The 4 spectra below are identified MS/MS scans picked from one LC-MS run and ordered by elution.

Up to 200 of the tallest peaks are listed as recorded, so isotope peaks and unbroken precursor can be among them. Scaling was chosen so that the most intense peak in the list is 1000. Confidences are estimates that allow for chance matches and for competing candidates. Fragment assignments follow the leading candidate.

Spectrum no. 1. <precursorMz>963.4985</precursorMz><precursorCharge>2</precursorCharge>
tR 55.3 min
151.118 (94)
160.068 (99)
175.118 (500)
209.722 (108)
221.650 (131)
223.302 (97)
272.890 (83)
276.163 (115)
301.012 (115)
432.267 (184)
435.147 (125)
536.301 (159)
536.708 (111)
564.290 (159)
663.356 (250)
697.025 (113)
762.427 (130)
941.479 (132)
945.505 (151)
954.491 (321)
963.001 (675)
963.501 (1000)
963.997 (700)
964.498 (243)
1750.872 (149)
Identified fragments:
175.12 y1 +R
432.27 y3 +TR
564.29 b6
663.36 b7 +V
762.43 b8 +V
1750.87 b16
954.49 precursor-NH3²⁺
963.00 precursor²⁺
963.50 precursor²⁺+i
964.00 precursor²⁺+2i
964.50 precursor²⁺+3i
Assignment: AAGVQHVVWSTLEDTRR selected as M+1, 90%
Calculated monoisotopic mass: 1923.9915 Da; Bond coverage: 5 of 16; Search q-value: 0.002; Organism: Nitrospira moscoviensis; Stretches of unproven order: A1-H6, W9-D14, T15-R16

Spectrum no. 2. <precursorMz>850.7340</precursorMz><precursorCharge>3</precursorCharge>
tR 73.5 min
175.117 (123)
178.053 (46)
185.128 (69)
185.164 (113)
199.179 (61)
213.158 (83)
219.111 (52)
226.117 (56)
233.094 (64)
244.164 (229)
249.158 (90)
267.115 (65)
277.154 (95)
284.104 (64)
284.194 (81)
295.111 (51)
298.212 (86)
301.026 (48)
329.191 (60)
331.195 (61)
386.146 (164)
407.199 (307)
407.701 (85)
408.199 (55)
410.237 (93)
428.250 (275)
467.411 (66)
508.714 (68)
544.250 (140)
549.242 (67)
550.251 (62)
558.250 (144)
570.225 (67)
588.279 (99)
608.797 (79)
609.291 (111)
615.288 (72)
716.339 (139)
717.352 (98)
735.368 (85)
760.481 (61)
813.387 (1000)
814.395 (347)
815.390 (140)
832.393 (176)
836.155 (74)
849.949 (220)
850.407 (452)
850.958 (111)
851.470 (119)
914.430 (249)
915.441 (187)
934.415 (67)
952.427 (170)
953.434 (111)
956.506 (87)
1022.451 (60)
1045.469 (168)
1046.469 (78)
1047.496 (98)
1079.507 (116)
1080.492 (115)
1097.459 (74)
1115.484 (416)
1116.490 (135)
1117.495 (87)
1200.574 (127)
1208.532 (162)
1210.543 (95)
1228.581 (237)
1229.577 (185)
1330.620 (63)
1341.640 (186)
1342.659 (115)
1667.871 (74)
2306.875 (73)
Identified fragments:
244.16 y2 +PK
331.20 y3 +S
428.25 y4 +P
588.28 y5 +C(+57.02)
716.34 y7 +GA
813.39 y8 +P
407.20 y8²⁺
914.43 y9 +T
1045.47 y10 +M
1208.53 y11 +Y
1047.50 y19²⁺
952.43 b9
1115.48 b10 +Y
558.25 b10²⁺
1228.58 b11 +L
1341.64 b12 +L
410.24 y4-H2O
934.42 b9-H2O
1097.46 b10-H2O
549.24 b10-H2O²⁺
1210.54 b11-H2O
1200.57 a11
226.12 internal-PGA
233.09 internal-MT
249.16 internal-YL-CO
267.12 internal-YM-CO
277.15 internal-YL
295.11 internal-YM
386.15 internal-PGAC(+57.02)
407.70 y8²⁺+i
408.20 y8²⁺+2i
814.40 y8+i
915.44 y9+i
953.43 b9+i
1046.47 y10+i
1116.49 b10+i
1117.50 b10+2i
1229.58 b11+i
Assignment: EVVQHGMGNYLLYMTPGAC(+57.02)PSPK selected as M+1, 99%
Calculated monoisotopic mass: 2548.1913 Da; Bond coverage: 13 of 22; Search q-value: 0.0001; Organism: Nitrospira moscoviensis; Stretches of unproven order: E1-Q4, H5-N9, G17-A18, P22-K23

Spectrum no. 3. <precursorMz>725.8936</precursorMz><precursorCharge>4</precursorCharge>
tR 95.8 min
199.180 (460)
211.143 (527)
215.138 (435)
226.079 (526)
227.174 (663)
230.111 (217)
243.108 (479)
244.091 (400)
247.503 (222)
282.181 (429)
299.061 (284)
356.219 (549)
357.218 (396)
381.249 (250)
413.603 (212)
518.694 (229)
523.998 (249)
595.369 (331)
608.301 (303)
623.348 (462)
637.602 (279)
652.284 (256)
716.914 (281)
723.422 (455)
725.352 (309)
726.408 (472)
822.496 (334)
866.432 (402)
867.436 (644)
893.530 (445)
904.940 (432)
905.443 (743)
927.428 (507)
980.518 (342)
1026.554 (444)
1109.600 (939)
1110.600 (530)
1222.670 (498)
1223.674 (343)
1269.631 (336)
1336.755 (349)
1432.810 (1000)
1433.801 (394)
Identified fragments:
595.37 y5
723.42 y6 +Q
822.50 y7 +V
893.53 y8 +A
1109.60 y10 +SE
1222.67 y11 +L
1432.81 y13 +PL
716.91 y13²⁺
243.11 b2 +NQ
623.35 b6
226.08 b2-NH3
282.18 internal-PAL
381.25 internal-PALV
1110.60 y10+i
1223.67 y11+i
1433.80 y13+i
Assignment: NQPALVLTQSTADQPLLSEAVQLGHLR selected as M+1, 90%
Calculated monoisotopic mass: 2898.5563 Da; Bond coverage: 9 of 26; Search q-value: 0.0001; Organism: Nitrospira moscoviensis; Stretches of unproven order: N1-Q2, P3-V6, L7-Q14, P15-L16, S18-E19, L23-R27

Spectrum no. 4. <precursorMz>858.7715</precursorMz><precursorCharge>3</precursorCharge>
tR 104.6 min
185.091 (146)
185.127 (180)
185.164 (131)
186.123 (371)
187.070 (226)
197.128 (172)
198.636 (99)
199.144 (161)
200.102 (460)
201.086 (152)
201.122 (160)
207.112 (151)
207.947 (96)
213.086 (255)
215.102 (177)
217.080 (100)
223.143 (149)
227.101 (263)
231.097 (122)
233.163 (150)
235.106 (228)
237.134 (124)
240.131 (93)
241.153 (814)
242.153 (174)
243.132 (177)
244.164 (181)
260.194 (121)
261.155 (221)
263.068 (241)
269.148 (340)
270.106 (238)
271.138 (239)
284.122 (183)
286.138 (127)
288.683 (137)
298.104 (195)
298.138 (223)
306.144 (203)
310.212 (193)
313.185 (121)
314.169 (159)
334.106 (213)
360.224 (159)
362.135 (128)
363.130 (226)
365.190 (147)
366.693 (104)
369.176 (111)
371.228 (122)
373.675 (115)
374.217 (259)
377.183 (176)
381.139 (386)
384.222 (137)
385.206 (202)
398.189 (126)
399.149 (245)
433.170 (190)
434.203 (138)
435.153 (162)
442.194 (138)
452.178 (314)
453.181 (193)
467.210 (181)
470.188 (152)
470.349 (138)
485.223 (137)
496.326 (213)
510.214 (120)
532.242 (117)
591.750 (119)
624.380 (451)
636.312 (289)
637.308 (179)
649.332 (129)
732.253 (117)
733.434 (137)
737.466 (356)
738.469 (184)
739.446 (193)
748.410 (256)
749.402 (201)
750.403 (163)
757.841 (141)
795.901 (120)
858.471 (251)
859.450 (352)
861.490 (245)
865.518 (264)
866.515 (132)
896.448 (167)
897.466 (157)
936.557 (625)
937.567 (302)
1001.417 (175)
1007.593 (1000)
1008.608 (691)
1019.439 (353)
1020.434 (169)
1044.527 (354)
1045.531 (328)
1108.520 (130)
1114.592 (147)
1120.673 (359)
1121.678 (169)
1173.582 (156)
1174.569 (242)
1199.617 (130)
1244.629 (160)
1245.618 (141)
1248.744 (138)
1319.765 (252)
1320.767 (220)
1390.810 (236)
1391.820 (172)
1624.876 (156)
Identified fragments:
260.19 y2 +IK
496.33 y4 +HV
624.38 y6 +GA
737.47 y7 +L
865.52 y8 +Q
936.56 y9 +A
1007.59 y10 +A
1120.67 y11 +I
1248.74 y12 +Q
1319.77 y13 +A
1390.81 y14 +A
187.07 b2 +EG
1019.44 b10
298.10 b3-H2O
399.15 b4-H2O
470.19 b5-H2O
732.25 b7-H2O
1001.42 b10-H2O
271.14 internal-AAQ
306.14 internal-AYA
313.19 internal-AQI
314.17 internal-DVV
334.11 internal-AM(+15.99)D
362.14 internal-M(+15.99)DV
365.19 internal-GAHV
384.22 internal-AAQI
385.21 internal-DVVA
433.17 internal-AM(+15.99)DV
434.20 internal-YAAQ
435.15 internal-TAM(+15.99)D
738.47 y7+i
866.52 y8+i
937.57 y9+i
1020.43 b10+i
1121.68 y11+i
1320.77 y13+i
1391.82 y14+i
Assignment: EGETAM(+15.99)DVVAYAAQIAAQLGAHVIK selected as M+2, 99%
Calculated monoisotopic mass: 2571.3003 Da; Bond coverage: 13 of 24; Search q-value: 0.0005; Organism: Nitrospira moscoviensis; Stretches of unproven order: E1-G2, E3-A10, G20-A21, H22-V23, I24-K25

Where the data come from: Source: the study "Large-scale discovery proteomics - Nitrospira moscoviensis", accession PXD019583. Source species: Nitrospira moscoviensis. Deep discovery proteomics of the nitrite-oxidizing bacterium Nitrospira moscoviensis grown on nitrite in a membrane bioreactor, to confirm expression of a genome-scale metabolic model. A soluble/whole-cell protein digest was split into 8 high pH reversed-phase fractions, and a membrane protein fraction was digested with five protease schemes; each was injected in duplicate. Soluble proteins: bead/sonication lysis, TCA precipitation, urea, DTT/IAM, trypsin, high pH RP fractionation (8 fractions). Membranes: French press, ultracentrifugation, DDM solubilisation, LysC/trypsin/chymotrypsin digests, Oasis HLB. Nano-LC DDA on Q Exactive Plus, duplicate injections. The digesting enzyme was trypsin.